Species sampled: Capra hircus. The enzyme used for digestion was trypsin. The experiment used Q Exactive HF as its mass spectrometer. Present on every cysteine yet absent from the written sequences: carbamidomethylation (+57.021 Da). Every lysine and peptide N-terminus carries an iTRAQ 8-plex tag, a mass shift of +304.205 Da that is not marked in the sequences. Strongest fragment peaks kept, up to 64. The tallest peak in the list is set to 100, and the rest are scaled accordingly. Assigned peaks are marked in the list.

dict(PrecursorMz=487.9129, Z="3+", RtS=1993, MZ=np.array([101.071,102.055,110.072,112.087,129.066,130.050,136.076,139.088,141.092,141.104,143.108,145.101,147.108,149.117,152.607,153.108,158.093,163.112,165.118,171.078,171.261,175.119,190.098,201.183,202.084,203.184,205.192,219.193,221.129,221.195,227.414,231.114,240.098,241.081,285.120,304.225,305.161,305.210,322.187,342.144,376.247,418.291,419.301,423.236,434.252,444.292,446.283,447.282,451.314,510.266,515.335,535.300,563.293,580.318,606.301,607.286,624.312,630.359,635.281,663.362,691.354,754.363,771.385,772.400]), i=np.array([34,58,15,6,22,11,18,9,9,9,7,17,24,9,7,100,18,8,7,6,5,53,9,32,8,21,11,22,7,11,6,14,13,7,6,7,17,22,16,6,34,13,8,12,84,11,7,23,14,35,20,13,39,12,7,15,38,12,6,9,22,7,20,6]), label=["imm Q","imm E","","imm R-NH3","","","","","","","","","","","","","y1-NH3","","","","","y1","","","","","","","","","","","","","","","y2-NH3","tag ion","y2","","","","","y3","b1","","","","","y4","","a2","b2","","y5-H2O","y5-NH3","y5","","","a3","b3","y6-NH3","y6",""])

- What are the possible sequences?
  EEQFNSTFR
Match confidence: 99%
Other contenders: n/a

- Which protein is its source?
  Ig-like domain-containing protein (A0A452F074), residues 184 to 192; it is shared, with other genes numbering 6.